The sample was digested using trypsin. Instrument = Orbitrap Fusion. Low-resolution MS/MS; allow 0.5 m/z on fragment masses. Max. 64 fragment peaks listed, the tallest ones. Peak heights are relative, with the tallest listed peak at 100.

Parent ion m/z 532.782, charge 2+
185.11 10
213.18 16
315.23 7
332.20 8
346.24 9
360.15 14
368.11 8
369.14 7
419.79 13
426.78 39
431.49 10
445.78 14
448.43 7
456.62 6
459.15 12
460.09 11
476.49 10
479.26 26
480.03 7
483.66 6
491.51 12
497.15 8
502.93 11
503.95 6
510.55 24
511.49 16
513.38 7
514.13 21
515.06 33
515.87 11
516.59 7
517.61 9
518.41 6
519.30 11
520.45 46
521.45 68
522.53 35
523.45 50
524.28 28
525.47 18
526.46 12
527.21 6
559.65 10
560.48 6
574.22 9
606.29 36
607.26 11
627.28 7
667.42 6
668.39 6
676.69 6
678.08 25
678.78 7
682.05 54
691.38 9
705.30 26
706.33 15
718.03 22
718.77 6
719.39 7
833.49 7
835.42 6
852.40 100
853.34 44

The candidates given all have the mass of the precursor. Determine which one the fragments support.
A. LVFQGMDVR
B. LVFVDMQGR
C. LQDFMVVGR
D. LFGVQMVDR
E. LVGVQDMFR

Candidate B, LVFVDMQGR. Totals of matched b and y ions: 8 for A, 11 for B, 3 for C, 3 for D and 6 for E.

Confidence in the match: 99%
Peak identities:
a(2): 185.11
b(2): 213.18
a(3): 332.20
y(3) or b(3): 360.15
y(7)²⁺: 426.78
b(4): 459.15
y(8)²⁺: 476.49
parent-H2O²⁺: 523.45
b(5): 574.22
y(5): 606.29
y(5) M+1: 607.26
y(6) or b(6): 705.30
b(7): 833.49
y(7)-NH3: 835.42
y(7): 852.40
y(7) M+1: 853.34